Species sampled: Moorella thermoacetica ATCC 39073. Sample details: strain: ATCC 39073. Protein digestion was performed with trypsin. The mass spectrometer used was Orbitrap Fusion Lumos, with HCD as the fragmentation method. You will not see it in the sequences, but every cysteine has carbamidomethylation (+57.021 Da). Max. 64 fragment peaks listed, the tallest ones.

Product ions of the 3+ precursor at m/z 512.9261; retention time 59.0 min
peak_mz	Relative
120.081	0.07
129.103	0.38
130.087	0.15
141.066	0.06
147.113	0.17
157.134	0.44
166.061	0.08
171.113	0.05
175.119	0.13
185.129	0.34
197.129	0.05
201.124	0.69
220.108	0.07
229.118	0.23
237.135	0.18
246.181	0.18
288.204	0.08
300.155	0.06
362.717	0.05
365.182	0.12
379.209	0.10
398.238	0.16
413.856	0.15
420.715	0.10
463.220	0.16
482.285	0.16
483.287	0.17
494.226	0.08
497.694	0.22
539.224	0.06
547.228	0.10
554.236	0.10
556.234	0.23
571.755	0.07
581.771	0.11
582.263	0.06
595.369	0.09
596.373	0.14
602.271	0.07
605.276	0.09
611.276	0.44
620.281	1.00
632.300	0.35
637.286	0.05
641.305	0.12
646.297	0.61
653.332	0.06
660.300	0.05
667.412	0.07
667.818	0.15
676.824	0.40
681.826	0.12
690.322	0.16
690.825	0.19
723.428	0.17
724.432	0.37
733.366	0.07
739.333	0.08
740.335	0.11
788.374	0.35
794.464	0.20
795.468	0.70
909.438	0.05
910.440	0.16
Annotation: y1 at 147.113, y2 at 246.181, y11^2+ at 571.755, y12^2+ at 620.281, y12^3+ at 413.856, y13^2+ at 676.824, y14^2+ at 733.366, b2 at 185.129, y1-H2O at 129.103, y1-NH3 at 130.087, y8-NH3 at 788.374, y12-H2O^2+ at 611.276, y13-H2O^2+ at 667.818, a2 at 157.134
Likeliest peptide: ALLPGEISQASGEVK with a calcium ion in place of two protons (+37.947 Da); the site is not settled (40%); or other (60%)
Observed mass: 1535.756 Da